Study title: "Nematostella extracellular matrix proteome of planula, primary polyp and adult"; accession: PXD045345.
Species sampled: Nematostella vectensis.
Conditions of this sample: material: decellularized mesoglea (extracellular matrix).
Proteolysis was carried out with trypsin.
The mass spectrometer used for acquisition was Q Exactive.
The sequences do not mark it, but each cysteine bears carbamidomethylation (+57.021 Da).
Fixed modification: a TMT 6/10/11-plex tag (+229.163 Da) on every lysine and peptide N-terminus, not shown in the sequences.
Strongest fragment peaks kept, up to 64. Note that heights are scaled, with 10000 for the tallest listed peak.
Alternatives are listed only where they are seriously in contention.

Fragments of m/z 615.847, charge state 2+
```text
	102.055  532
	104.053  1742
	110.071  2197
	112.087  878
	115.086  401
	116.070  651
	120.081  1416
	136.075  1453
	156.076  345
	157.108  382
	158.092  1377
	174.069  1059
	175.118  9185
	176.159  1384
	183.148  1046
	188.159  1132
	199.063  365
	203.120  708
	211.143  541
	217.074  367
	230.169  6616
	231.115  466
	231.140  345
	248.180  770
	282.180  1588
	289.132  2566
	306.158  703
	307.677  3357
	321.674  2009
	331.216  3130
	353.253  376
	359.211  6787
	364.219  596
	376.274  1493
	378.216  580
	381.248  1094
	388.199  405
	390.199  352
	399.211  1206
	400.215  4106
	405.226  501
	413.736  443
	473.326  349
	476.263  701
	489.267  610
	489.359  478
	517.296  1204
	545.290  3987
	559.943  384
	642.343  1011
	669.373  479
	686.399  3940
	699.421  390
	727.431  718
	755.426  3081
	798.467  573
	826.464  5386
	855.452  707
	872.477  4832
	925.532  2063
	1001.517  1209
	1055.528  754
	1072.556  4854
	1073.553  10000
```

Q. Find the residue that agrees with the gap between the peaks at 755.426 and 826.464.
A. gap=71.038; residue=alanine (A); residue mass=71.037

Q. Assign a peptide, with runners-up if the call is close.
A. EWPIAVMR
Conf.: 0.99

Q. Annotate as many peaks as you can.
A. imm. E (102.055), imm. M (104.053), imm. R-NH3 (112.087), y1-H2O (157.108), y1-NH3 (158.092), y1 (175.118), int PI-CO (183.148), int VM-CO (203.120), int PI (211.143), tag ion (230.169), int VM (231.115), int PIA (282.180), y2-NH3 (289.132), y2 (306.158), a1 (331.216), b1 (359.211), int PIAV (381.248), y3-NH3 (388.199), y3 (405.226), y4 (476.263), a2 (517.296), b2 (545.290), b3 (642.343), y6-NH3 (669.373), y6 (686.399), a4 (727.431), b4 (755.426), a5 (798.467), b5 (826.464), y7-NH3 (855.452), y7 (872.477), b6 (925.532)

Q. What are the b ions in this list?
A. b1, b2, b3, b4, b5 and b6.